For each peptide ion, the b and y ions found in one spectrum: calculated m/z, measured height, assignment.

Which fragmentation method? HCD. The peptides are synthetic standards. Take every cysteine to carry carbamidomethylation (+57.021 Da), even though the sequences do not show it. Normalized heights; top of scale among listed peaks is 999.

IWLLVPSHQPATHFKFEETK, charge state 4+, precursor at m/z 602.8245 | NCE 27
147.1128	20 <y1>;
248.1605	120 <y2>;
300.1707	639 <b2>;
377.2031	10 <y3>;
413.2547	170 <b3>;
464.7424	10 <y7++>;
526.3388	20 <b4>;
533.2719	20 <y8++>;
533.9353	40 <y13+++>;
562.9460	20 <y14+++>;
583.7957	10 <y9++>;
595.2969	899 <y15+++>;
625.4072	10 <b5>;
628.3197	330 <y16+++>;
653.3141	30 <y5>;
666.0144	110 <y17+++>;
667.8406	140 <y11++>;
703.7091	599 <y18+++>;
731.8699	20 <y12++>;
765.7355	130 <y19+++>;
781.4091	30 <y6>;
800.3994	50 <y13++>;
843.9153	60 <y14++>;
892.4418	999 <y15++>;
928.4775	30 <y7>;
941.9760	130 <y16++>;
998.5180	80 <y17++>;
1334.6740	60 <y11>

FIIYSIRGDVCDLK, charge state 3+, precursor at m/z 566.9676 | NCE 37
147.1128	899 <y1>;
260.1969	999 <y2>;
261.1598	539 <b2>;
374.2438	20 <b3>;
375.2238	140 <y3>;
447.2658	20 <b7++>;
535.2545	100 <y4>;
538.2819	20 <y9++>;
581.7979	150 <y10++>;
634.3229	130 <y5>;
663.3295	480 <y11++>;
719.8716	619 <y12++>;
776.4136	70 <y13++>;
962.4724	30 <y8>;
1075.5564	40 <y9>;
1162.5885	130 <y10>;
1325.6519	80 <y11>

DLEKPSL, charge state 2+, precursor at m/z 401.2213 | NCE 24
132.1019	100 <y1>;
219.1339	29 <y2>;
229.1183	300 <b2>;
316.1867	442 <y3>;
343.7078	100 <y6++>;
358.1609	29 <b3>;
444.2816	200 <y4>;
573.3243	999 <y5>;
583.3086	14 <b5>;
670.3406	86 <b6>;
686.4083	14 <y6>

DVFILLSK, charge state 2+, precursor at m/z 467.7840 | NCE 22
215.1026	320 <b2>;
234.1448	30 <y2>;
347.2289	40 <y3>;
360.7364	110 <y6++>;
362.1711	60 <b3>;
410.2706	10 <y7++>;
460.3130	120 <y4>;
475.2551	20 <b4>;
573.3970	180 <y5>;
588.3392	10 <b5>;
720.4655	999 <y6>

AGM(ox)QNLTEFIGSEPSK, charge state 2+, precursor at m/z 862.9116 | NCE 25
147.1128	30 <y1>;
234.1448	40 <y2>;
276.1013	190 <b3>;
331.1976	629 <y3>;
404.1598	130 <b4>;
460.2402	140 <y4>;
518.2028	130 <b5>;
547.2722	90 <y5>;
604.2937	669 <y6>;
631.2868	260 <b6>;
717.3777	250 <y7>;
725.3646	50 <y13++>;
732.3345	100 <b7>;
798.8823	180 <y14++>;
827.3931	40 <y15++>;
861.3771	90 <b8>;
864.4462	370 <y8>;
993.4888	350 <y9>;
1008.4455	110 <b9>;
1094.5364	999 <y10>;
1121.5295	180 <b10>;
1178.5510	40 <b11>;
1207.6205	320 <y11>;
1265.5830	30 <b12>;
1321.6635	330 <y12>;
1394.6256	80 <b13>;
1449.7220	180 <y13>

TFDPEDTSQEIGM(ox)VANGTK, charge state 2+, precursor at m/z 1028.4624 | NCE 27
147.1128	40 <y1>;
249.1234	50 <b2>;
305.1819	90 <y3>;
364.1503	170 <b3>;
419.2249	120 <y4>;
490.2620	180 <y5>;
589.3304	130 <y6>;
590.2457	40 <b5>;
705.2726	50 <b6>;
736.3658	60 <y7>;
793.3873	509 <y8>;
806.3203	100 <b7>;
846.8909	999 <y16++>;
904.4044	200 <y17++>;
906.4713	180 <y9>;
1021.4109	70 <b9>;
1035.5139	220 <y10>;
1150.4535	70 <b10>;
1163.5725	110 <y11>;
1250.6045	250 <y12>;
1263.5376	60 <b11>;
1351.6522	180 <y13>;
1466.6792	170 <y14>;
1467.5944	40 <b13>;
1595.7218	50 <y15>;
1692.7745	100 <y16>

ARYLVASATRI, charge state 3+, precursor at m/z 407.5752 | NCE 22
132.1019	20 <y1>;
228.1455	20 <b2>;
230.6475	30 <y4++>;
252.6501	50 <b4++>;
274.1635	210 <y5++>;
302.1843	80 <b5++>;
309.6821	130 <y6++>;
337.7029	60 <b6++>;
381.2189	30 <b7++>;
389.2507	400 <y3>;
391.2088	110 <b3>;
460.2878	509 <y4>;
504.2929	929 <b4>;
545.3118	20 <b10++>;
547.3198	999 <y5>;
575.3406	120 <y10++>;
603.3613	729 <b5>;
618.3569	669 <y6>;
674.3984	240 <b6>;
717.4254	20 <y7>;
761.4304	30 <b7>

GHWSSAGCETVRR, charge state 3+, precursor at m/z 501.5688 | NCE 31
175.1190	60 <y1>;
195.0876	470 <b2>;
266.1717	10 <y4++>;
381.1670	70 <b3>;
439.2191	10 <y7++>;
474.7376	30 <y8++>;
518.2537	80 <y9++>;
561.7697	430 <y10++>;
654.8093	999 <y11++>

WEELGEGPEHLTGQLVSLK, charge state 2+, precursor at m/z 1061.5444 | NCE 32
147.1128	390 <y1>;
260.1969	270 <y2>;
316.1292	609 <b2>;
347.2289	999 <y3>;
445.1718	719 <b3>;
446.2973	390 <y4>;
548.3297	60 <y10++>;
558.2559	130 <b4>;
559.3813	160 <y5>;
615.2773	100 <b5>;
661.3774	80 <y12++>;
687.4399	60 <y6>;
689.8881	220 <y13++>;
718.3281	40 <b13++>;
744.3199	100 <b6>;
744.4614	220 <y7>;
754.4094	80 <y14++>;
782.3574	120 <b14++>;
782.9201	300 <y15++>;
801.3414	30 <b7>;
838.8994	70 <b15++>;
839.4622	310 <y16++>;
845.5091	360 <y8>;
888.4336	60 <b16++>;
903.9835	240 <y17++>;
958.5931	280 <y9>;
968.5048	100 <y18++>;
1095.6521	240 <y10>;
1164.4956	190 <b10>;
1277.5797	160 <b11>;
1321.7474	240 <y12>;
1378.7689	539 <y13>;
1435.6488	50 <b13>;
1507.8115	80 <y14>;
1563.7074	140 <b14>;
1564.8330	380 <y15>;
1676.7915	120 <b15>;
1775.8599	130 <b16>

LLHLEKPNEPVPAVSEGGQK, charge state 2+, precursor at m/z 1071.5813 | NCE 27
364.2343	480 <b3>;
389.2143	200 <y4>;
477.3184	280 <b4>;
518.2569	80 <y5>;
605.2889	280 <y6>;
606.3610	659 <b5>;
704.3574	70 <y7>;
734.4559	609 <b6>;
872.4472	649 <y9>;
889.9678	90 <y17++>;
958.4973	420 <y18++>;
998.5286	190 <b19++>;
1068.5684	280 <y11>;
1074.5942	270 <b9>;
1197.6110	70 <y12>;
1270.7155	360 <b11>;
1311.6539	50 <y13>;
1408.7067	999 <y14>;
1536.8016	190 <y15>;
1624.9058	40 <b15>;
1665.8442	140 <y16>;
1753.9484	70 <b16>

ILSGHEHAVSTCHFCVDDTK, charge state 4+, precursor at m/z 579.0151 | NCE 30
147.1128	140 <y1>;
227.1754	190 <b2>;
248.1605	659 <y2>;
363.1874	80 <y3>;
387.6983	10 <b7++>;
423.2169	30 <b8++>;
478.2144	30 <y4>;
511.2240	80 <y8++>;
577.2828	20 <y5>;
591.2393	50 <y9++>;
641.7632	50 <y10++>;
648.2772	110 <y16+++>;
667.2844	110 <y17+++>;
685.2792	90 <y11++>;
689.3000	20 <b18+++>;
696.2950	999 <y18+++>;
733.9897	420 <y19+++>;
734.8134	70 <y12++>;
737.3134	120 <y6>;
770.3320	120 <y13++>;
838.8614	120 <y14++>;
884.3818	160 <y7>;
903.3827	80 <y15++>;
1021.4407	50 <y8>

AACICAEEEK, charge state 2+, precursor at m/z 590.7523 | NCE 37
143.0815	330 <b2>;
147.1128	180 <y1>;
276.1554	280 <y2>;
303.1122	699 <b3>;
383.1578	20 <y6++>;
405.1980	230 <y3>;
416.1962	20 <b4>;
439.6998	20 <y7++>;
519.7151	30 <y8++>;
534.2406	240 <y4>;
605.2777	400 <y5>;
765.3083	999 <y6>;
878.3924	380 <y7>;
1038.4231	140 <y8>;
1109.4602	10 <y9>

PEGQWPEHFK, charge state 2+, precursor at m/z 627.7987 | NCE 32
147.1128	110 <y1>;
227.1026	579 <b2>;
284.1241	240 <b3>;
294.1812	260 <y2>;
412.1827	320 <b4>;
431.2401	320 <y3>;
481.2118	180 <b8++>;
514.7510	40 <y8++>;
554.7460	20 <b9++>;
560.2827	60 <y4>;
579.2723	40 <y9++>;
598.2620	170 <b5>;
657.3355	999 <y5>;
695.3148	20 <b6>;
824.3574	80 <b7>;
843.4148	380 <y6>;
961.4163	100 <b8>;
971.4734	30 <y7>;
1028.4949	559 <y8>;
1108.4846	30 <b9>;
1157.5375	250 <y9>

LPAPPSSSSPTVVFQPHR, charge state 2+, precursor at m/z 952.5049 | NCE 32
175.1190	30 <y1>;
211.1441	40 <b2>;
282.1812	20 <b3>;
379.2340	20 <b4>;
409.2306	60 <y3>;
537.2892	20 <y4>;
684.3576	30 <y5>;
763.3915	60 <y14++>;
783.4260	40 <y6>;
811.9179	999 <y15++>;
847.4365	20 <y16++>;
882.4944	10 <y7>;
895.9628	20 <y17++>;
1080.5948	120 <y9>;
1167.6270	50 <y10>;
1254.6589	60 <y11>;
1341.6909	40 <y12>;
1428.7230	40 <y13>;
1525.7758	130 <y14>;
1622.8285	40 <y15>;
1693.8656	60 <y16>